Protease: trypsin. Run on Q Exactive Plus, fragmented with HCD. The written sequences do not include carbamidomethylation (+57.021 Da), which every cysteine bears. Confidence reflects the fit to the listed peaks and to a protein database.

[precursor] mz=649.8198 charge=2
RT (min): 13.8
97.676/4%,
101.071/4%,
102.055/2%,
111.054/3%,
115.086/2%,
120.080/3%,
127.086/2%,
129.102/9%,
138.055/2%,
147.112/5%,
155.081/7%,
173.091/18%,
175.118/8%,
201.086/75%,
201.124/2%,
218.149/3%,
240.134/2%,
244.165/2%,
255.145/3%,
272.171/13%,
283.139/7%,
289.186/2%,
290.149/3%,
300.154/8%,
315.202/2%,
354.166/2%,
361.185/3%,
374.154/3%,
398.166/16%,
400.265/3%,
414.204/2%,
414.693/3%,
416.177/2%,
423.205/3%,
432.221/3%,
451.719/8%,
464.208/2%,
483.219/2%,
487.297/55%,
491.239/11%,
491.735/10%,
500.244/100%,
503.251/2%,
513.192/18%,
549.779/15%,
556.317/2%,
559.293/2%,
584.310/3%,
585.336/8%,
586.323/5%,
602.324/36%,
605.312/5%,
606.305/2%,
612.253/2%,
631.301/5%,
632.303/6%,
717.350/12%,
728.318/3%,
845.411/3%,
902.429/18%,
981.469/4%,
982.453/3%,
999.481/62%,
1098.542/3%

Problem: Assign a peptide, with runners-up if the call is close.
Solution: AEVPGQDN(deam)SKPR
Estimated probability: 99%
Next best: -

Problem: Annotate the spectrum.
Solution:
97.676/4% none,
101.071/4% imm(Q),
102.055/2% imm(E),
111.054/3% none,
115.086/2% none,
120.080/3% none,
127.086/2% internal-PG-28,
129.102/9% none,
138.055/2% none,
147.112/5% none,
155.081/7% internal-PG,
173.091/18% a2,
175.118/8% y1,
201.086/75% b2,
201.124/2% none,
218.149/3% none,
240.134/2% none,
244.165/2% none,
255.145/3% y2-17,
272.171/13% y2,
283.139/7% internal-PGQ,
289.186/2% none,
290.149/3% none,
300.154/8% b3,
315.202/2% none,
354.166/2% none,
361.185/3% none,
374.154/3% none,
398.166/16% internal-PGQD,
400.265/3% y3,
414.204/2% y7-18^2,
414.693/3% y7-17^2,
416.177/2% none,
423.205/3% y7^2,
432.221/3% none,
451.719/8% y8^2,
464.208/2% none,
483.219/2% none,
487.297/55% y4,
491.239/11% y9-18^2,
491.735/10% y9-17^2,
500.244/100% y9^2,
503.251/2% none,
513.192/18% internal-PGQDN(deam),
549.779/15% y10^2,
556.317/2% none,
559.293/2% none,
584.310/3% y5-18,
585.336/8% none,
586.323/5% none,
602.324/36% y5,
605.312/5% none,
606.305/2% none,
612.253/2% none,
631.301/5% none,
632.303/6% none,
717.350/12% y6,
728.318/3% none,
845.411/3% y7,
902.429/18% y8,
981.469/4% y9-18,
982.453/3% y9-17,
999.481/62% y9,
1098.542/3% y10

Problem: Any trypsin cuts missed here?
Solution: Count: 0.

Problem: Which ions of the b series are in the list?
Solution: b2 and b3.

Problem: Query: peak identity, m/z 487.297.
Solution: At m/z 487.297: y4, corresponding to the last 4 residues (SKPR), charge 1+.